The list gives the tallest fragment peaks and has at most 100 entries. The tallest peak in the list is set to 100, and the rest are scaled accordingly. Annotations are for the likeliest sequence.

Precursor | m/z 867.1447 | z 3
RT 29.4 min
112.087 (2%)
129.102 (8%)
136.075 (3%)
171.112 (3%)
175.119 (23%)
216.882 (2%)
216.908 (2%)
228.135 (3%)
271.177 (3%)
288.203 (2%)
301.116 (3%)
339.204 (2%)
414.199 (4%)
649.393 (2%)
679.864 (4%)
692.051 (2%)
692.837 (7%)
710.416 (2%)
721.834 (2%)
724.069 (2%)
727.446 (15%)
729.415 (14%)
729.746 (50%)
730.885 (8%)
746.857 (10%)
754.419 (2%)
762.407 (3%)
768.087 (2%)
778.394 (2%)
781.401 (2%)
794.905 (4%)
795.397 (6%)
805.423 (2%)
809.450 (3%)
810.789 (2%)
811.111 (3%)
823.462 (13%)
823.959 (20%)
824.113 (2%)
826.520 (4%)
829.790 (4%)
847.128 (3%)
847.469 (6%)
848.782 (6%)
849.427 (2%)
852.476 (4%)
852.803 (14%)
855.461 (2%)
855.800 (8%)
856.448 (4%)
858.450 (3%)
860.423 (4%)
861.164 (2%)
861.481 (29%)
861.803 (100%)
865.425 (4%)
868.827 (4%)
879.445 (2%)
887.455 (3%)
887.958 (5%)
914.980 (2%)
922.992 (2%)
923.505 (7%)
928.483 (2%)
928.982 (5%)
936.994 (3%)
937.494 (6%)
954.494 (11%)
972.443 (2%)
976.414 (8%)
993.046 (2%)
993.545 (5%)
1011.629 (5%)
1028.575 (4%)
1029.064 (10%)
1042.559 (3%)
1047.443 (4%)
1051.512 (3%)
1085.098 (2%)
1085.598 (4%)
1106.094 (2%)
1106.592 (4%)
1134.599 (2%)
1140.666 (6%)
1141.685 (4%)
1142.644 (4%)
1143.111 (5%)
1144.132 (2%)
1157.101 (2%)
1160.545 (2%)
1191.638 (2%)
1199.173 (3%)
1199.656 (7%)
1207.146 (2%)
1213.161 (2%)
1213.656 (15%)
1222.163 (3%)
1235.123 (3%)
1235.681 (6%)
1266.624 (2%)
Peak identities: y1 at 175.119, y2 at 288.203, y6 at 727.446, y7 at 826.520, y9 at 1011.629, y10 at 1140.666, y13^2 at 823.462, y15^2 at 923.505, b2 at 171.112, b3 at 228.135, b5 at 414.199, b8 at 754.419, b10 at 954.494, b14^2 at 794.905, b16^2 at 887.455, b17^2 at 936.994, b20^2 at 1106.094, b22^2 at 1213.161, y2-17 at 271.177, y6-17 at 710.416, y15-17^2 at 914.980, y16-17^2 at 993.046, y17-17^2 at 1028.575, y18-17^2 at 1085.098, b17-17^2 at 928.483, p-17^3 at 861.481, int(GGAD) at 301.116, int(PLQ) at 339.204, R-17 immonium at 112.087, Y immonium at 136.075, y13^2 iso1 at 823.959, b16^2 iso1 at 887.958, b17^2 iso1 at 937.494, y16-17^2 iso1 at 993.545, y18-17^2 iso1 at 1085.598, b20^2 iso1 at 1106.592
Candidates:
1) LGGADIARAEWYREGKVPLQTLR [high, 99%]
Mods: none | Calculated monoisotopic mass: 2598.4031 Da | Intensity explained: 34% | Cleavages seen: 12 of 22 | Species: Akkermansia muciniphila | Measured neutral mass: 2598.412 Da

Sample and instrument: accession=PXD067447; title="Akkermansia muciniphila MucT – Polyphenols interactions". Sample organism: Akkermansia muciniphila ATCC BAA-835. Sample conditions: strain: MucT (ATCC BAA-835); material: cells; medium: basal medium; treatment: vehicle control; time: 12 h. Proteins were subjected to digestion with trypsin. Which instrument and fragmentation? Orbitrap Exploris 480 and HCD.